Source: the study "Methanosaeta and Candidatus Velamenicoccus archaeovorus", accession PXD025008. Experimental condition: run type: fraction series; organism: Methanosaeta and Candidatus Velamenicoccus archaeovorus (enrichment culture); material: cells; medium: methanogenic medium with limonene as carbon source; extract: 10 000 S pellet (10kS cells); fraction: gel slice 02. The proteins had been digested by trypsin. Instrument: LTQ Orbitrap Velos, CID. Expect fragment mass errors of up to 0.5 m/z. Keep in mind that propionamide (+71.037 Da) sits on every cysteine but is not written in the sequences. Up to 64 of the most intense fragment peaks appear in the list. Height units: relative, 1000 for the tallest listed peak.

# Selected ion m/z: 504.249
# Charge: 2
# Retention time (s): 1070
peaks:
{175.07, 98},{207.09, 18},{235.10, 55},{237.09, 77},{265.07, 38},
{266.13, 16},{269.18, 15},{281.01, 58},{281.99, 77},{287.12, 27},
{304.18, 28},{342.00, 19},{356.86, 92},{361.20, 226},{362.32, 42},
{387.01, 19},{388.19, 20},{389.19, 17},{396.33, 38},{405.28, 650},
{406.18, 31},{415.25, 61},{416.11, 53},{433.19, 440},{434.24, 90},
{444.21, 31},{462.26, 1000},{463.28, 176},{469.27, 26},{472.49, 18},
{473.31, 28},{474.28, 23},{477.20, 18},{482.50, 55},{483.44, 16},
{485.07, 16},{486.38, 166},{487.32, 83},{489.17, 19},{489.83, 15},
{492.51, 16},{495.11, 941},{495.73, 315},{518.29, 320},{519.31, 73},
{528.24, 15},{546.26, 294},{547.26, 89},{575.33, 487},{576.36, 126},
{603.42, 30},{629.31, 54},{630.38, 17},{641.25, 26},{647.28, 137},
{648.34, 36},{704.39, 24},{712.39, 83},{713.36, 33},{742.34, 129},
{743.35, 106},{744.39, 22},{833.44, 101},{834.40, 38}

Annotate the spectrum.
175.07: y1
287.12: y2-NH3
304.18: y2
356.86: y6++
361.20: y3
362.32: y3 13C
405.28: y7++
415.25: b4-H2O
433.19: b4
434.24: b4 13C
444.21: y4-H2O
462.26: y4
463.28: y4 13C
495.11: precursor-H2O++
546.26: b5
547.26: b5 13C
575.33: y5
576.36: y5 13C
629.31: b6-H2O
647.28: b6
648.34: b6 13C
704.39: b7
712.39: y6
713.36: y6 13C
833.44: b8
834.40: b8 13C

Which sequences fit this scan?
[Gln->pyro-Glu]-QSPHITGER - 99%

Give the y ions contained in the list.
y1, y2, y3, y4, y5, y6 and y7.

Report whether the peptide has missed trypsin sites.
None were missed.